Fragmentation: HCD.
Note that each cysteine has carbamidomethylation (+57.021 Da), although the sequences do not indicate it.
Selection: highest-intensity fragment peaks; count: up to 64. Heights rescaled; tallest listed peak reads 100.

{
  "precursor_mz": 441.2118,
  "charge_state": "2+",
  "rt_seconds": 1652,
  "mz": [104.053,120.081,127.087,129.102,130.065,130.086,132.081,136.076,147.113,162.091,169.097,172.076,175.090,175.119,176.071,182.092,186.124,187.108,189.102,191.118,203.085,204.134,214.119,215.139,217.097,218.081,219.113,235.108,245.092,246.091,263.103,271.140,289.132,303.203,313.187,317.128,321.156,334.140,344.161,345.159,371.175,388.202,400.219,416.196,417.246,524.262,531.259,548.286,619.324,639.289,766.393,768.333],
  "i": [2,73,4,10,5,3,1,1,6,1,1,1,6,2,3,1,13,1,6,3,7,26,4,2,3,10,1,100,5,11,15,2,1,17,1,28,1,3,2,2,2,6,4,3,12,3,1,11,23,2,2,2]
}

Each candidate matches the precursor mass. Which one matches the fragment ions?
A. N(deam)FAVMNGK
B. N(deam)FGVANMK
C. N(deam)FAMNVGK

C = N(deam)FAMNVGK.

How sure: almost certain
Peak assignments: 147.11 (y1) | 204.13 (y2) | 303.20 (y3) | 417.25 (y4) | 548.29 (y5) | 619.32 (y6) | 766.39 (y7) | 263.10 (b2) | 334.14 (b3) | 129.10 (y1-H2O) | 130.09 (y1-NH3) | 186.12 (y2-H2O) | 187.11 (y2-NH3) | 400.22 (y4-NH3) | 531.26 (y5-NH3) | 245.09 (b2-H2O) | 235.11 (a2) | 175.09 (internal AM-CO) | 191.12 (internal FA-CO) | 203.09 (internal AM) | 214.12 (internal NV) | 219.11 (internal FA) | 246.09 (internal MN) | 271.14 (internal NVG) | 317.13 (internal AMN) | 345.16 (internal MNV) | 416.20 (internal AMNV) | 104.05 (immonium M) | 120.08 (immonium F)